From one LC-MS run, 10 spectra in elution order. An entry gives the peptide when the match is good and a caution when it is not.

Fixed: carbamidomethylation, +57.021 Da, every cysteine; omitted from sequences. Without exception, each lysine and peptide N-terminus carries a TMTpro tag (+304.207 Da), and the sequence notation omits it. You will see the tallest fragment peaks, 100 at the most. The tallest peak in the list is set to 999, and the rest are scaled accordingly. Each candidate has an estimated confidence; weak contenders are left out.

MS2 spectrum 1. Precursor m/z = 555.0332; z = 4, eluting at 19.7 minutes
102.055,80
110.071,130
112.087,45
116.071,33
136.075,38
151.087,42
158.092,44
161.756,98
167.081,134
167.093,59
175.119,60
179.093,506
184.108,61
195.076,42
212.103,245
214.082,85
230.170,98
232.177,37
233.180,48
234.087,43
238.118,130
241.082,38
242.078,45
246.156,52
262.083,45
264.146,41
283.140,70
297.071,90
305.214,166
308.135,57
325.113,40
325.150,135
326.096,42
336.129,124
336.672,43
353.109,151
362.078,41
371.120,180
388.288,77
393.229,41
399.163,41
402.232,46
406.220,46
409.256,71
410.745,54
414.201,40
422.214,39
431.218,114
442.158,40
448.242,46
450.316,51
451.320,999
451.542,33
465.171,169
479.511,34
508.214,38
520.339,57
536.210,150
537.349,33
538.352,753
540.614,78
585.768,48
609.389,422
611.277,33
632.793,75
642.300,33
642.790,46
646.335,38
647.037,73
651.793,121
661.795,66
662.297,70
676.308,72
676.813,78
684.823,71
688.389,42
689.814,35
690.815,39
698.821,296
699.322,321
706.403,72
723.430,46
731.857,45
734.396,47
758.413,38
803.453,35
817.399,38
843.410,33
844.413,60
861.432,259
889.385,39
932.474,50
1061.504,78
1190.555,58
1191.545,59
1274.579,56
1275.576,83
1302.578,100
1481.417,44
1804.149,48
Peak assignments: no assignments
Rank 1: not identified
Observed mass: 2216.104 Da

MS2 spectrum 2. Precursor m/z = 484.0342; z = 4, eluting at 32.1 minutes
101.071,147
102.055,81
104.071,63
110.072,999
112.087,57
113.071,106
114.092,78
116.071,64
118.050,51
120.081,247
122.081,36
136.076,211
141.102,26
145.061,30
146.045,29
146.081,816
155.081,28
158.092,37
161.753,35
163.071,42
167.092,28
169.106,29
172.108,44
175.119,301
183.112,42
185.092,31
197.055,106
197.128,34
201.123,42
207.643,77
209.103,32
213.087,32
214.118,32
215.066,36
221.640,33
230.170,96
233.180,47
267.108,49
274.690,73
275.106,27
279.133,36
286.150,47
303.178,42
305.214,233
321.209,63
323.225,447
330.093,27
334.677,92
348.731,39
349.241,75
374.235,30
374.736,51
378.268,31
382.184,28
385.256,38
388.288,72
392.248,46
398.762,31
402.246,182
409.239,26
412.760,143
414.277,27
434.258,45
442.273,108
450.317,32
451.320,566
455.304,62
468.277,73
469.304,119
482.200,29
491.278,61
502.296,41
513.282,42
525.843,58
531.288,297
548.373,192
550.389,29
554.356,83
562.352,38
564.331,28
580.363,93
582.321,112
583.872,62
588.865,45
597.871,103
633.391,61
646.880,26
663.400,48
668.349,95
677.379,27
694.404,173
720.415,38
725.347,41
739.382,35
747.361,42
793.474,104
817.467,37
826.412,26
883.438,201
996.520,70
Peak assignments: no assignments
Rank 1: not identified
Observed mass: 1932.108 Da

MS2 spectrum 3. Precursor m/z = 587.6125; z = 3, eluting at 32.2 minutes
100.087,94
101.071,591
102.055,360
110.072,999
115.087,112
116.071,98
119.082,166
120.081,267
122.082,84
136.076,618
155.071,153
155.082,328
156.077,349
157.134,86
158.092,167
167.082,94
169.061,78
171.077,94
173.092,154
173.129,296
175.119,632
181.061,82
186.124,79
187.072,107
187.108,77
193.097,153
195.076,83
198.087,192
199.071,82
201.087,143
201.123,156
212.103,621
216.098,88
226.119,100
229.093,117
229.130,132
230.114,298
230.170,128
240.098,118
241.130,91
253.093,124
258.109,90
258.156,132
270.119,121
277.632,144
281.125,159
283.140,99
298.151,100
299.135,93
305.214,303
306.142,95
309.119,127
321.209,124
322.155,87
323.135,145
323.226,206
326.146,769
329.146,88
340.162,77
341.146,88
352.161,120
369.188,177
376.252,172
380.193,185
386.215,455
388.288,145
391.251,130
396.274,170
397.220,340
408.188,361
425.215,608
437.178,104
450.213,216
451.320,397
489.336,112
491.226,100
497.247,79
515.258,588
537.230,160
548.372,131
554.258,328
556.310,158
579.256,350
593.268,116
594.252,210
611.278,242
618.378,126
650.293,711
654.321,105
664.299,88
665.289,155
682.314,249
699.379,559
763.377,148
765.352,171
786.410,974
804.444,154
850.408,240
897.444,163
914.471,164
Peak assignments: no assignments
Rank 1: unknown
Observed mass: 1759.816 Da

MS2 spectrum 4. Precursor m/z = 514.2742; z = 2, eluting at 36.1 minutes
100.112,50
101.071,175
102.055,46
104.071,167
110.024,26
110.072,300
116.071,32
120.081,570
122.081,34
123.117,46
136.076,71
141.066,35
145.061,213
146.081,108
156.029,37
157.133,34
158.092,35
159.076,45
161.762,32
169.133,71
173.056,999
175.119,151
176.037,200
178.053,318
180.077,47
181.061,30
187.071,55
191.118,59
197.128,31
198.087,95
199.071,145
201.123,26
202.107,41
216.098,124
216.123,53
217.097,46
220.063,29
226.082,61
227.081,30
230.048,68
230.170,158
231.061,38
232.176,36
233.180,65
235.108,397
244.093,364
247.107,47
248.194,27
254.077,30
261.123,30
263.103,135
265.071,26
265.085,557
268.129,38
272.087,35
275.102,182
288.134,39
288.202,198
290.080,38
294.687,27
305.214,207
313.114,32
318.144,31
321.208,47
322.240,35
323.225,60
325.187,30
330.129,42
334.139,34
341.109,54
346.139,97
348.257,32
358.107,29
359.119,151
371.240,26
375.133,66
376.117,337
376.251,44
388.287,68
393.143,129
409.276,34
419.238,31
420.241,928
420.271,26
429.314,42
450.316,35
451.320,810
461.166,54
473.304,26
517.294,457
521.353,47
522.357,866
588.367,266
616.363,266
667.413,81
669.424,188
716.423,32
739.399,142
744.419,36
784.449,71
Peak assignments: no assignments
Rank 1: no reliable match
Observed mass: 1026.534 Da

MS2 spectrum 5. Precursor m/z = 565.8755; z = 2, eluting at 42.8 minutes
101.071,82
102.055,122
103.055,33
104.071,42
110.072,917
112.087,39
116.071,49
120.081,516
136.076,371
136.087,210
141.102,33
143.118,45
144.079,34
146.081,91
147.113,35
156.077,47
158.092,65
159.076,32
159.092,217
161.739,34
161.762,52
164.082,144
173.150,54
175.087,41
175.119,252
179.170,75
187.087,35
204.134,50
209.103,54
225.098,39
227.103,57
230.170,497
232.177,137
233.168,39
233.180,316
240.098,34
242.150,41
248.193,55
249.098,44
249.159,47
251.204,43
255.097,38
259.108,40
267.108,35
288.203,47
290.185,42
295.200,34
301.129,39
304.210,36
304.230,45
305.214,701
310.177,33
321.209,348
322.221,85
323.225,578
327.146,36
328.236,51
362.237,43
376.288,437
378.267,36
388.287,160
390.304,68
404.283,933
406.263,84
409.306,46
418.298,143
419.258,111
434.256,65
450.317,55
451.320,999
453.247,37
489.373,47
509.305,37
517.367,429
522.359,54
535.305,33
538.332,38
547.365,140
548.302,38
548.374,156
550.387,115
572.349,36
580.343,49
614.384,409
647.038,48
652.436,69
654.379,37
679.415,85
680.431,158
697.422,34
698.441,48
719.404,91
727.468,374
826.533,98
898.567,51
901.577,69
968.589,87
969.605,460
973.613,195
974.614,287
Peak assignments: no assignments
Rank 1: unassigned
Observed mass: 1129.736 Da

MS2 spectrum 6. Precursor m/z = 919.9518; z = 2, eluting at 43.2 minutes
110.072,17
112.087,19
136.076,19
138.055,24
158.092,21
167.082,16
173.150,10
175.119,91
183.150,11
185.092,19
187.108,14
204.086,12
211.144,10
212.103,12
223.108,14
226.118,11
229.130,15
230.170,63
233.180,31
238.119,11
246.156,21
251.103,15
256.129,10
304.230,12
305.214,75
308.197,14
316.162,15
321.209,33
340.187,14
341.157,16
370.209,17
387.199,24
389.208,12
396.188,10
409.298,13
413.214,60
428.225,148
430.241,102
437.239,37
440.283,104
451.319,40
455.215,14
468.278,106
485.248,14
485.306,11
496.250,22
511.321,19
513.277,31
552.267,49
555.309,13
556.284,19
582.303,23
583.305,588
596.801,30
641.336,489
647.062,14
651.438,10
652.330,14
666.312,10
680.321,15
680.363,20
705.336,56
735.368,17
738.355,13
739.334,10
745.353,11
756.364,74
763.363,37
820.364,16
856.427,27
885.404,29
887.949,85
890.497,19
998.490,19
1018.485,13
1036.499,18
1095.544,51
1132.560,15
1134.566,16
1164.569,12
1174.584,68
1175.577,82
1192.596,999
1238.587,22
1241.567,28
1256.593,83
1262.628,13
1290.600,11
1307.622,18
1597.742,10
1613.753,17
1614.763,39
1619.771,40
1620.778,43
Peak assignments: {"imm(R-NH3)": 112.087, "imm(Y)": 136.076, "y1-NH3": 158.092, "y1": 175.119, "y2-NH3": 229.130, "int. PSA-H2O": 238.119, "y2": 246.156, "int. PSA": 256.129, "tag ion": 305.214, "int. PPL": 308.197, "y3-NH3": 316.162, "int. PLE": 340.187, "y4-NH3": 413.214, "y4": 430.241, "int. PPLE": 437.239, "a1": 440.283, "int. PLED": 455.215, "b1": 468.278, "y5-CH4SO": 513.277, "int. PPLED": 552.267, "a2": 555.309, "b2": 583.305, "y7-CH4SO": 641.336, "b3": 680.363, "y7": 705.336, "y8-CH4SO": 756.364, "y8": 820.364, "y9-CH4SO": 885.404, "p-CH4SO++": 887.949, "b5": 890.497, "y10-CH4SO": 998.490, "y11-CH4SO": 1095.544, "b7": 1134.566, "y12-CH4SO": 1192.596, "y12-H2O": 1238.587, "y12": 1256.593, "b9": 1262.628, "y13-CH4SO": 1307.622}
Rank 1: YDPPLEDGAM[Oxidation]PSAR
Probability: 90%
Molecular formula: C73[13C]7H124N18[15N]2O27S
Monoisotopic mass: 1837.8841 Da
Mass error: +2.7 ppm
Intensity explained: 72%
Bond coverage: 10 of 13
Taxon: Homo sapiens
Observed mass: 1837.889 Da

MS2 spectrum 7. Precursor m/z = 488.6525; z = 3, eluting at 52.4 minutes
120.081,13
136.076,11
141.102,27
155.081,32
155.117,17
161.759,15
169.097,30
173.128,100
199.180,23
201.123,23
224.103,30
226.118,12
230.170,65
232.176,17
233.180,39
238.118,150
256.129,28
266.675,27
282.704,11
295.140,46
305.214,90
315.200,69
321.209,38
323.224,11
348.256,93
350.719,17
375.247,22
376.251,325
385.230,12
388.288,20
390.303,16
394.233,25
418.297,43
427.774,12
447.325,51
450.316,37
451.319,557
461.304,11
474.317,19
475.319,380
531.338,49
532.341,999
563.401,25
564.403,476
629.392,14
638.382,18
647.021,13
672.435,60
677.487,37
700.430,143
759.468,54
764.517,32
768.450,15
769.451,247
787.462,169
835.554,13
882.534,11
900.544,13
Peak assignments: {"int. PA-CO": 141.102, "int. GP": 155.081, "int. PA": 169.097, "int. SI-CO": 173.128, "int. SI": 201.123, "int. GPA": 226.118, "int. PAS-H2O": 238.118, "int. PAS": 256.129, "y2++": 282.704, "tag ion": 305.214, "a1": 348.256, "b1": 376.251, "a2": 447.325, "y1": 451.319, "b2": 475.319, "b3": 532.341, "y2": 564.403, "b4": 629.392, "a5": 672.435, "y3": 677.487, "b5": 700.430, "a6": 759.468, "y4": 764.517, "b6-H2O": 769.451, "b6": 787.462, "y5": 835.554, "b7-H2O": 882.534, "b7": 900.544}
Rank 1: AVGPASILK
Probability: 99%
Molecular formula: C55[13C]14H120N12[15N]4O17
Monoisotopic mass: 1462.9368 Da
Mass error: -0.8 ppm
Intensity explained: 84%
Bond coverage: 8 of 8
Taxon: Homo sapiens
Observed mass: 1462.936 Da

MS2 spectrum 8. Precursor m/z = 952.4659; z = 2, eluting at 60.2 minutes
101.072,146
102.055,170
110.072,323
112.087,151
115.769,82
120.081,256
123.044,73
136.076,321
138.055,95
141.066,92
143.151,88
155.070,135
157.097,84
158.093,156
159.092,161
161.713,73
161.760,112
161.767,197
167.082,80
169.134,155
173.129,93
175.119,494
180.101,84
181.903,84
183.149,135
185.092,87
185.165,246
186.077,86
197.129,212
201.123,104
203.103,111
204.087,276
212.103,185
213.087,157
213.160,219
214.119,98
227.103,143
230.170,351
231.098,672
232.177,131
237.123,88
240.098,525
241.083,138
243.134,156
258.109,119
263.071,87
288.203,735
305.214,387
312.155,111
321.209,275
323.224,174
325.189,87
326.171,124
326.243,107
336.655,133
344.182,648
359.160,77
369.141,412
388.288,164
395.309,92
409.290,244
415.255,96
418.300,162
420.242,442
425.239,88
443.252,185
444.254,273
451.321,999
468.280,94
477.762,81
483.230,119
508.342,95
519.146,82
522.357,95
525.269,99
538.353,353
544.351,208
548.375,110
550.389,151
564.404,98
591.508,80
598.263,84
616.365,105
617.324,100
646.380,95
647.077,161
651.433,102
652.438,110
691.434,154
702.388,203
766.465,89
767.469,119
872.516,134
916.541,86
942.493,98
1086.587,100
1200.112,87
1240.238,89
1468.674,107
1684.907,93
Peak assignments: no assignments
Rank 1: unknown
Observed mass: 1902.917 Da

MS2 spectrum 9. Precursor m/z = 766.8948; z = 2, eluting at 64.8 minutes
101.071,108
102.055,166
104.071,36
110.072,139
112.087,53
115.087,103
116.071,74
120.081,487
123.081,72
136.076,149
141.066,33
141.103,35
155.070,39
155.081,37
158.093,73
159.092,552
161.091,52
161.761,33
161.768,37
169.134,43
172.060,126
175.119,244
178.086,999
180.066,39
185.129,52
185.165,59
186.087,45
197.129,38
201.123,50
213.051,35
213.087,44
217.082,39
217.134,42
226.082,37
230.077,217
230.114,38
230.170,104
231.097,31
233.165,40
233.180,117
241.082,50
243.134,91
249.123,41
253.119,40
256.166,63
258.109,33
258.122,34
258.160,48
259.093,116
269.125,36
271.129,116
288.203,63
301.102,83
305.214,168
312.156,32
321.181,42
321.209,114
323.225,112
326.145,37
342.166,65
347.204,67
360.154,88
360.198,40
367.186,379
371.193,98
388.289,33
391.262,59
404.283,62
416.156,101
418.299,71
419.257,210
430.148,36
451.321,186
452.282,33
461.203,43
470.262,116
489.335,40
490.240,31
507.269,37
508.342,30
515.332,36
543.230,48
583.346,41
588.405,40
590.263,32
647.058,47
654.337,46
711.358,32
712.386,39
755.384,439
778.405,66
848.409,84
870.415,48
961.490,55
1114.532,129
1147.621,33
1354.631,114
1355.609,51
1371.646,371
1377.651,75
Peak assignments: {"imm(Q)": 101.071, "imm(R-NH3)": 112.087, "imm(F)": 120.081, "y1-NH3": 158.093, "y1": 175.119, "tag ion": 305.214, "y3": 360.198, "a1": 391.262, "b1": 419.257, "y4-NH3": 490.240, "y4": 507.269, "y5": 654.337, "y6": 755.384, "b4": 778.405, "y7": 870.415, "y9": 1114.532}
Rank 1: NPFDTFFGQR
Probability: 90%
Molecular formula: C65[13C]7H102N16[15N]2O19
Monoisotopic mass: 1531.7744 Da
Mass error: +0.4 ppm
Intensity explained: 23%
Bond coverage: 7 of 9
Taxon: Homo sapiens
Observed mass: 1531.775 Da

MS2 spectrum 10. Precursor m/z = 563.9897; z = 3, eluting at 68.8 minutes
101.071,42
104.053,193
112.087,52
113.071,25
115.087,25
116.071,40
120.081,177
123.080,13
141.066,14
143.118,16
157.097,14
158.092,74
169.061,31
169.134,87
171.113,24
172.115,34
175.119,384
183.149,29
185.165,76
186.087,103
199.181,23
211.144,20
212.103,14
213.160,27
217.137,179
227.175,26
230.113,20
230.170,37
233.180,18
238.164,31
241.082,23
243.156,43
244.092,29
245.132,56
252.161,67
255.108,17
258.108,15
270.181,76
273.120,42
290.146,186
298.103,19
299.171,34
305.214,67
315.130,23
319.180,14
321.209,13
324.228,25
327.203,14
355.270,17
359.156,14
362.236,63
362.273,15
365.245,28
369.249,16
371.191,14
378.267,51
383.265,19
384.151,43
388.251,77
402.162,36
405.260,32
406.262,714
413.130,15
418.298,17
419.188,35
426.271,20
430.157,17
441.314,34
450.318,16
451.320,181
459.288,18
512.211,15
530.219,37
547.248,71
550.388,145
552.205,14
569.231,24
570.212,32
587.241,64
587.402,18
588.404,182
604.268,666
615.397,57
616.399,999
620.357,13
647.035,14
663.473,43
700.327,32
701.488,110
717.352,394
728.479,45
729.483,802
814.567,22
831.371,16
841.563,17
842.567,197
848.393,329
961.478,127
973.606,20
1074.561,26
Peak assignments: {"imm(Q)": 101.071, "imm(M)": 104.053, "imm(R-NH3)": 112.087, "int. LG-CO": 143.118, "y1-NH3": 158.092, "int. LG": 171.113, "y1": 175.119, "int. PL-CO": 183.149, "int. GQ": 186.087, "int. LL-CO": 199.181, "int. PL": 211.144, "int. LM-CO": 217.137, "int. LL": 227.175, "int. QE-CO": 230.113, "int. LM": 245.132, "int. QE": 258.108, "y2-NH3": 273.120, "y2": 290.146, "int. LGQ": 299.171, "tag ion": 305.214, "int. GQE": 315.130, "int. PLL": 324.228, "a1": 378.267, "y3-NH3": 402.162, "b1": 406.262, "y3": 419.188, "int. GQED": 430.157, "y4-NH3": 530.219, "y4": 547.248, "y5-NH3": 587.241, "a3": 588.404, "y5": 604.268, "b3": 616.399, "y6-NH3": 700.327, "a4": 701.488, "y6": 717.352, "b4": 729.483, "a5": 814.567, "y7-NH3": 831.371, "b5": 842.567, "y7": 848.393, "y8": 961.478, "b6": 973.606, "y9": 1074.561}
Rank 1: TPLLLMLGQEDR
Probability: 99%
Molecular formula: C68[13C]7H129N17[15N]2O22S
Monoisotopic mass: 1688.9456 Da
Mass error: +1.0 ppm
Intensity explained: 76%
Bond coverage: 10 of 11
Taxon: Homo sapiens
Observed mass: 1688.947 Da

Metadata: Sample: Homo sapiens. Proteolysis was carried out with trypsin. Instrument: Q Exactive, HCD.